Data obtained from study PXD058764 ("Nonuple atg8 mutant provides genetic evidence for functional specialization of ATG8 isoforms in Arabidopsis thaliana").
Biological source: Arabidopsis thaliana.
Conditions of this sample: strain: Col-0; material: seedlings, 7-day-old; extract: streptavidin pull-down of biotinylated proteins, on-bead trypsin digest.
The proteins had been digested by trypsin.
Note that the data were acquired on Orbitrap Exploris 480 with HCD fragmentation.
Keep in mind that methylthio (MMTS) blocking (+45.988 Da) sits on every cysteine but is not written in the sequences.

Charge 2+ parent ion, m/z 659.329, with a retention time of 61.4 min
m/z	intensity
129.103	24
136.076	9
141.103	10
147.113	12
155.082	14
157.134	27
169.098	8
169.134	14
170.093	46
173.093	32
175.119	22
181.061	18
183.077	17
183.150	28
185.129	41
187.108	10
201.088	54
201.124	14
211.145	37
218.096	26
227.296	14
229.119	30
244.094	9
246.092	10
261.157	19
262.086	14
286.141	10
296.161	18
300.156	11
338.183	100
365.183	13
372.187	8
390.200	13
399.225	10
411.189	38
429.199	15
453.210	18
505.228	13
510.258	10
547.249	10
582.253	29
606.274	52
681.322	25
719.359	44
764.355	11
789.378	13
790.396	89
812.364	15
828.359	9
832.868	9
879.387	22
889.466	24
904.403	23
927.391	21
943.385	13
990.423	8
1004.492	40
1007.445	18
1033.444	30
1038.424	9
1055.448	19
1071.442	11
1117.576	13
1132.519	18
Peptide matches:
#1 EALDVAITDENK [secure, 99%]
Modifications: none
Chemical formula: C55H92N14O23
Theoretical neutral mass: 1316.6460 Da
Bonds covered: 10 of 11
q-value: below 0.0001
Precursor neutral mass: 1316.643 Da
Residues whose order the peaks leave open: E1-A2
Peak assignments: 129.103 y_1-H2O | 147.113 y_1 | 173.093 a_2 | 183.077 b_2-H2O | 201.088 b_2 | 261.157 y_2 | 286.141 internal-DVA | 296.161 b_3-H2O | 300.156 internal-ALD | 372.187 y_3-H2O | 390.200 y_3 | 399.225 internal-ALDV | 411.189 b_4-H2O | 429.199 b_4 | 505.228 y_4 | 510.258 b_5-H2O | 606.274 y_5 | 719.359 y_6 | 790.396 y_7 | 889.466 y_8 | 1004.492 y_9 | 1117.576 y_10